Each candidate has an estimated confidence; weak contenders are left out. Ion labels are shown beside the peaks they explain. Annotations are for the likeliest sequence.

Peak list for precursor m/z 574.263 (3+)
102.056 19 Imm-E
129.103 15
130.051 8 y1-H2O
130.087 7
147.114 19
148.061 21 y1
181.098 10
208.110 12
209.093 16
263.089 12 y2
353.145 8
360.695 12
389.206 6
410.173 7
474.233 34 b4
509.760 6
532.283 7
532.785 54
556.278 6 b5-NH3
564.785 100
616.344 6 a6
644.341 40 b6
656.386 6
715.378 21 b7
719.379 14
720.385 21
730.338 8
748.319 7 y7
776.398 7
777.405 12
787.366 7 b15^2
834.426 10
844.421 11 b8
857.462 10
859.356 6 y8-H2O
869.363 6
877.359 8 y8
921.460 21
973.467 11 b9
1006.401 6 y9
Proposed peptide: RTTDVAAEEKNGADDE
Reliability: good, 90%
Mods: none; Share of listed intensity explained: 36%; Cleavages seen: 7 of 15; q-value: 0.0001; Source protein: GCN5-related N-acetyltransferase = DSM 18033 (DEACI_0344, A0A8S0W9B5); Species: Acididesulfobacillus acetoxydans; Precursor neutral mass: 1719.767 Da

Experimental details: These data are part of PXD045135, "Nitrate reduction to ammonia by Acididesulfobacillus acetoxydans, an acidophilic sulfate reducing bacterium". The sample comes from Acididesulfobacillus acetoxydans. The sample: strain: DSM 29876; material: cells; medium: anoxic basal medium with glycerol and yeast extract; time: mid-exponential phase; treatment: sulfate as electron acceptor (20 mM sulfate). The proteins were cleaved with trypsin. The measurements used Orbitrap Exploris 480 as the mass spectrometer and HCD for fragmentation.